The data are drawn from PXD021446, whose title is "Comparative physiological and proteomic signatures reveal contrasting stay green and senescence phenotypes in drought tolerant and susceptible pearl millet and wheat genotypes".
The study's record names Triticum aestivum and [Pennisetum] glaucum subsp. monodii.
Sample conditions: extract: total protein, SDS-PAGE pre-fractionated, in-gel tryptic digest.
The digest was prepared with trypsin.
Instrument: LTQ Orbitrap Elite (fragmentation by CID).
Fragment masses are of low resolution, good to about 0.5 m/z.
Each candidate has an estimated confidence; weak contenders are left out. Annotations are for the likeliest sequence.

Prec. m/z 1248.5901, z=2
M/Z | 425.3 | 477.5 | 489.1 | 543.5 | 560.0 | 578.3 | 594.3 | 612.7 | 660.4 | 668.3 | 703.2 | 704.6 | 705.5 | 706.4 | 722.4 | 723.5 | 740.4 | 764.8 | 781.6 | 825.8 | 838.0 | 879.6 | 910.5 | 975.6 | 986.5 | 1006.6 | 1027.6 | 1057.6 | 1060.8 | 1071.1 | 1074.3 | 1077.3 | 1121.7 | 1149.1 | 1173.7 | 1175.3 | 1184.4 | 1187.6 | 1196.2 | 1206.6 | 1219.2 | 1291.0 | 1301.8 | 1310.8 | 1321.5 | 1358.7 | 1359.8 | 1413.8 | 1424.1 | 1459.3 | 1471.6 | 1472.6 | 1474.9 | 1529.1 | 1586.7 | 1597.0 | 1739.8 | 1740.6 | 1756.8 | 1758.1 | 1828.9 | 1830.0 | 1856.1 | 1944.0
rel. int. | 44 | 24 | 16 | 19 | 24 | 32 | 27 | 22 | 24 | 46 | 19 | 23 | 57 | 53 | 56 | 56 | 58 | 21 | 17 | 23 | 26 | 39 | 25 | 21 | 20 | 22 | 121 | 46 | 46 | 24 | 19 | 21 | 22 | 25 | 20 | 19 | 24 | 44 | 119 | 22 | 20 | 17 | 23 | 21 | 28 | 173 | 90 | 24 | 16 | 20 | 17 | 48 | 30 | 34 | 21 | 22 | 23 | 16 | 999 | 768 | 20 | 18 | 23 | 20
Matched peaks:
b4-H2O	425.3
y5	668.3
b7-H2O	722.4
b7	740.4
y7	910.5
y18²⁺	1027.6
y8	1057.6
y10	1301.8
b13	1310.8
y11	1358.7
y11 iso1	1359.8
b15	1586.7
y15-NH3	1739.8
y15-NH3 iso1	1740.6
y15	1756.8
b17	1828.9
b17 iso1	1830.0
Interpretation: EANQPTVPSTIGDEFEINTFMR
Match probability: 0.99
Lower-ranked matches: -
Modifications: none | Chemical formula: C108H166N28O38S | Monoisotopic mass: 2495.1639 Da | Matched intensity: 46% | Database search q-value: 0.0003 | Stretches of unproven order: E1-Q4, P5-V7, P8-I11, E16-I17, N18-R22